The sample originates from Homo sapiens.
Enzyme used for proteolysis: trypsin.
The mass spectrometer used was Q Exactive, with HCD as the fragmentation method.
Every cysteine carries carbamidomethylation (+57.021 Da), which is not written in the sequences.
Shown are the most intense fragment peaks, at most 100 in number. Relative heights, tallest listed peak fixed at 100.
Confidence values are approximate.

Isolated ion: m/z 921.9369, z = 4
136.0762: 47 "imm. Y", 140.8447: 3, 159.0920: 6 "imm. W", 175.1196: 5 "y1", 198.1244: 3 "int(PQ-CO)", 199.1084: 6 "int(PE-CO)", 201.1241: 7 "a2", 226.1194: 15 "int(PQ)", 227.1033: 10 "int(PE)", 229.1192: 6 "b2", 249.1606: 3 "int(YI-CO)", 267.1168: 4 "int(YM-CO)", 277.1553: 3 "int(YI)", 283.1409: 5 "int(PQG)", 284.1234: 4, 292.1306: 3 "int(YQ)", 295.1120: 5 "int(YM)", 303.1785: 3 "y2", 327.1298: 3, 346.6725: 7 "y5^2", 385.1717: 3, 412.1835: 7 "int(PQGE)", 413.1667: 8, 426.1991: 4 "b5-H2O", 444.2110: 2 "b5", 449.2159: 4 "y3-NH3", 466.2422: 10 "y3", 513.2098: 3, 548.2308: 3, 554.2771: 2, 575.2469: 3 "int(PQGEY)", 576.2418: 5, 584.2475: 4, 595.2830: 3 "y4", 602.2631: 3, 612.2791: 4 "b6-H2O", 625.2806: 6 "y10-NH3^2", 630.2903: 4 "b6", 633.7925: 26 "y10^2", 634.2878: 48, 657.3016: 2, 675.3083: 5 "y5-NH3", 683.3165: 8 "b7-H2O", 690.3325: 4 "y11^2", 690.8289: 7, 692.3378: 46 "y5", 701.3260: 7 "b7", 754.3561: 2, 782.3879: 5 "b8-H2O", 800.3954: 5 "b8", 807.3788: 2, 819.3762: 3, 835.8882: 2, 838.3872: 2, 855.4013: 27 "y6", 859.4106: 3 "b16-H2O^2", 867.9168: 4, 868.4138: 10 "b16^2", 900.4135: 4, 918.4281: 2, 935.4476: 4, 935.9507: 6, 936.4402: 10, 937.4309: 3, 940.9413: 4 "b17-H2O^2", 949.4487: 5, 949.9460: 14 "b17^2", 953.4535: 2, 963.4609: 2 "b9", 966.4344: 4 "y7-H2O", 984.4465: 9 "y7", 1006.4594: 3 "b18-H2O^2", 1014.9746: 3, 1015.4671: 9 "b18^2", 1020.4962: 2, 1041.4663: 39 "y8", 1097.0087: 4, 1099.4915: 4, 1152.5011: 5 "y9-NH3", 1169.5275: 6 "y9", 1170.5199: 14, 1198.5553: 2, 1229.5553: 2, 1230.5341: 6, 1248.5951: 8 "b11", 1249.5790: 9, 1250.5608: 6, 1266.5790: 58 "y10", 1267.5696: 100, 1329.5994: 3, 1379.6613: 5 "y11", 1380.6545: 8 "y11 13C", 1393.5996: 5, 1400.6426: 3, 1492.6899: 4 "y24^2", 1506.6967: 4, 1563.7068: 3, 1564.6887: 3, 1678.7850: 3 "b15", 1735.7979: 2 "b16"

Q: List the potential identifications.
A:
1) VEGGTWAVYERPN(deam)FAGYMYILPQGEYPEYQR: 85%

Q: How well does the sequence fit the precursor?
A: The computed m/z is 921.9331; the error is therefore +4.2 ppm.

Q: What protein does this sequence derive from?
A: Gamma-crystallin S (CRYGS, P22914), residues 42 to 72.